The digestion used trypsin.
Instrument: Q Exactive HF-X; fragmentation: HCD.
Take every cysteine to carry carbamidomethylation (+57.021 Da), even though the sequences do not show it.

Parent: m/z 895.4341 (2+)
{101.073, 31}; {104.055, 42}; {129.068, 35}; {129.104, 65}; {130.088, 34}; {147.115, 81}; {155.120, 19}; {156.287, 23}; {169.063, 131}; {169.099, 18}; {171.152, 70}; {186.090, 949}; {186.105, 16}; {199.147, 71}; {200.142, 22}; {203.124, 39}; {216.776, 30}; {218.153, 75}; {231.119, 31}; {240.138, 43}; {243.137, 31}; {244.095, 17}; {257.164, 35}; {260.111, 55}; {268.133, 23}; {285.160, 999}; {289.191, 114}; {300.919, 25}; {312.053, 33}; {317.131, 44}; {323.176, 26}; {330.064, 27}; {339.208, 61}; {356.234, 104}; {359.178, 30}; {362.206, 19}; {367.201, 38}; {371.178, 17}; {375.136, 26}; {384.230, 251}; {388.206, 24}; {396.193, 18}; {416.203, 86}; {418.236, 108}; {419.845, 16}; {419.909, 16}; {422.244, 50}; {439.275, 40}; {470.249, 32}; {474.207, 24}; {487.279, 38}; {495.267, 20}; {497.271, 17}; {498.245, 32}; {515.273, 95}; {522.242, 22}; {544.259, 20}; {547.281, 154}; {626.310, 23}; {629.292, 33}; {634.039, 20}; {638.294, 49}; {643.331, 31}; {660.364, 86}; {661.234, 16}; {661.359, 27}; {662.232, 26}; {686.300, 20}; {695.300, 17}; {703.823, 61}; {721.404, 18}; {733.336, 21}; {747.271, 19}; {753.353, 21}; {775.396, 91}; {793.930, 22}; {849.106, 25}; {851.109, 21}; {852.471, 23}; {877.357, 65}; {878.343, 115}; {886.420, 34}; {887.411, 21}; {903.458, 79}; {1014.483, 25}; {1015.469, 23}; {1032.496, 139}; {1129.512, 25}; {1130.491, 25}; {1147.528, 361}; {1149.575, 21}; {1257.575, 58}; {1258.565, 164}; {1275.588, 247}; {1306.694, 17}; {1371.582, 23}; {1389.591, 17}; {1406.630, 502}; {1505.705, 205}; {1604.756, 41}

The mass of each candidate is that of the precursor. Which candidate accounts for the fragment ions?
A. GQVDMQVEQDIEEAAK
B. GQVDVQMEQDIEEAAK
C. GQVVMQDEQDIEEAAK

Candidate C.

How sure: 0.99
Fragment assignments:
ion	m/z
imm Q	101.073
imm M	104.055
y1-H2O	129.104
y1-NH3	130.088
y1	147.115
b2-NH3	169.063
int(VV-CO)	171.152
b2	186.090
int(VV)	199.147
y2-H2O	200.142
int(VM-CO)	203.124
y2	218.153
int(VM)	231.119
int(IE)	243.137
int(QD)	244.095
a3	257.164
int(MQ)	260.111
b3-NH3	268.133
b3	285.160
y3	289.191
a4	356.234
int(VMQ)	359.178
b4-NH3	367.201
int(MQD)	375.136
b4	384.230
y4	418.236
int(VMQD)	474.207
a5	487.279
b5-NH3	498.245
b5	515.273
y5	547.281
b6-NH3	626.310
y11-H2O^2	629.292
y11^2	638.294
b6	643.331
y6	660.364
y12-NH3^2	695.300
y12^2	703.823
y13^2	753.353
y7	775.396
prec-H2O^2	886.420
b8	887.411
y8	903.458
y9-H2O	1014.483
b9	1015.469
y9	1032.496
y10-H2O	1129.512
b10	1130.491
y10	1147.528
y11-H2O	1257.575
y11-NH3	1258.565
y11	1275.588
y12-NH3	1389.591
y12	1406.630
y13	1505.705
y14	1604.756